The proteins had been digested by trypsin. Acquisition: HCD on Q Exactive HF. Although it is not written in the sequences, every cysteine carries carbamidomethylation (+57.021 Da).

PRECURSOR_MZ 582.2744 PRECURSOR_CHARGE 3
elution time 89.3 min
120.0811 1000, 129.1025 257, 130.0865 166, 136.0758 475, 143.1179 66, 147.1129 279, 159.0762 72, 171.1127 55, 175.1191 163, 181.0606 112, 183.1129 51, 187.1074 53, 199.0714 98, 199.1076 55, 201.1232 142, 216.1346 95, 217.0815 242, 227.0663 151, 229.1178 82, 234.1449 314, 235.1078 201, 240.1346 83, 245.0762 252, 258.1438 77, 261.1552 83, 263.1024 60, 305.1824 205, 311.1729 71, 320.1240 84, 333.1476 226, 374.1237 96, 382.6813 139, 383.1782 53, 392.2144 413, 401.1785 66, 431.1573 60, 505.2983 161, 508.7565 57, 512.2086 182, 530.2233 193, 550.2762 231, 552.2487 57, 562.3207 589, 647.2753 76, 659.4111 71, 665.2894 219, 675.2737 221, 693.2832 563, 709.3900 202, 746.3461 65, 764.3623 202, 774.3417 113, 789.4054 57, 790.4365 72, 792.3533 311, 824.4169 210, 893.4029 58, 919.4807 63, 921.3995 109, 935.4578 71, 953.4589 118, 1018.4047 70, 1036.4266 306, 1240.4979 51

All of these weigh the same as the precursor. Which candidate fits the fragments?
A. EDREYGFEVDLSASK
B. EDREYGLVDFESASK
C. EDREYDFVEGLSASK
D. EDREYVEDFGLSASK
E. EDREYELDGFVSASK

EDREYVEDFGLSASK, listed as D. b and y ions that find a matching peak: 10 for A, 8 for B, 12 for C, 16 for D and 8 for E.

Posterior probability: 99%
Identified fragments: 120.0811 F immonium, 129.1025 y1-H2O, 130.0865 y1-NH3, 136.0758 Y immonium, 143.1179 internal-GL-CO, 147.1129 y1, 159.0762 internal-SA, 171.1127 internal-GL, 183.1129 internal-LS-H2O, 201.1232 internal-LS, 216.1346 y2-H2O, 217.0815 a2, 227.0663 b2-H2O, 229.1178 internal-VE, 234.1449 y2, 235.1078 internal-DF-CO, 240.1346 internal-GLS-H2O, 245.0762 b2, 258.1438 internal-GLS, 263.1024 internal-DF, 305.1824 y3, 320.1240 internal-DFG, 392.2144 y4, 401.1785 b3, 505.2983 y5, 512.2086 b4-H2O, 530.2233 b4, 562.3207 y6, 665.2894 a5, 675.2737 b5-H2O, 693.2832 b5, 709.3900 y7, 764.3623 a6, 774.3417 b6-H2O, 792.3533 b6, 824.4169 y8, 893.4029 a7, 921.3995 b7, 953.4589 y9, 1018.4047 b8-H2O, 1036.4266 b8